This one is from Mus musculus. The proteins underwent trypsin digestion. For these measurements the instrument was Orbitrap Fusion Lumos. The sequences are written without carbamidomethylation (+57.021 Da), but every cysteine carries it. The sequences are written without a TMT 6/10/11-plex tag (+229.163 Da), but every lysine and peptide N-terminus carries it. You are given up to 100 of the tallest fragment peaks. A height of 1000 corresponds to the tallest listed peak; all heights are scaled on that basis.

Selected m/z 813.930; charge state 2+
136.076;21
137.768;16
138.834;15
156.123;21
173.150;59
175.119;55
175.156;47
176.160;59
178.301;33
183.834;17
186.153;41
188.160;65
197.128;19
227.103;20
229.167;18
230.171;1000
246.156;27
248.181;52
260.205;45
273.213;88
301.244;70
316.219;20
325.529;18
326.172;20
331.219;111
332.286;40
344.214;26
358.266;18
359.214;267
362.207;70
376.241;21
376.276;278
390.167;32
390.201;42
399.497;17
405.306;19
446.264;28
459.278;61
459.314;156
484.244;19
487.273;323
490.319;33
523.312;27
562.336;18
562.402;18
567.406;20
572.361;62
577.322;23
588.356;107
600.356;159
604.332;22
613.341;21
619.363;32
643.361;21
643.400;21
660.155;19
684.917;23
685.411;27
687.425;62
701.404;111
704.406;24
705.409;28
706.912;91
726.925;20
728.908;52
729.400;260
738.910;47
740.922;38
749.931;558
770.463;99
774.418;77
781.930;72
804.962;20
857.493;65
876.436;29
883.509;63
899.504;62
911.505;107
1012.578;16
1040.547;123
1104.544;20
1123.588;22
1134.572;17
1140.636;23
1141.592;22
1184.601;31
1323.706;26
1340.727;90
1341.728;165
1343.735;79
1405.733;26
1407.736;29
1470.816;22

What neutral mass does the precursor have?
It is 1625.845 Da, since (m/z − 1.00728) × 2 gives that value.

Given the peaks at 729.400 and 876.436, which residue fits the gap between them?
Taking the difference yields 147.036, in agreement with methionine (M) with oxidation, residue mass 147.035.

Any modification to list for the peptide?
Yes, it carries oxidation on M5 and oxidation on M8.

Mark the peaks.
230.171: whole tag, 331.219: a1, 358.266: y1-H2O, 359.214: b1, 376.276: y1, 390.167: internal LEM[Oxidation], 459.278: a2, 459.314: y2-CH4SO, 487.273: b2, 523.312: y2, 572.361: a3, 588.356: y3-CH4SO, 600.356: b3, 687.425: y4-CH4SO, 701.404: a4, 729.400: b4, 781.930: p-CH4SO^2, 876.436: b5, 911.505: b6-CH4SO, 1040.547: b7-CH4SO, 1104.544: b7

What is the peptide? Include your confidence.
EQLEM[Oxidation]VEM[Oxidation]K 99%

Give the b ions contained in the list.
b1, b2, b3, b4, b5 and b7.

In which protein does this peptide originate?
Periaxin (Prx, O55103), residues 864 to 872.

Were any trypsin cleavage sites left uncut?
It has none.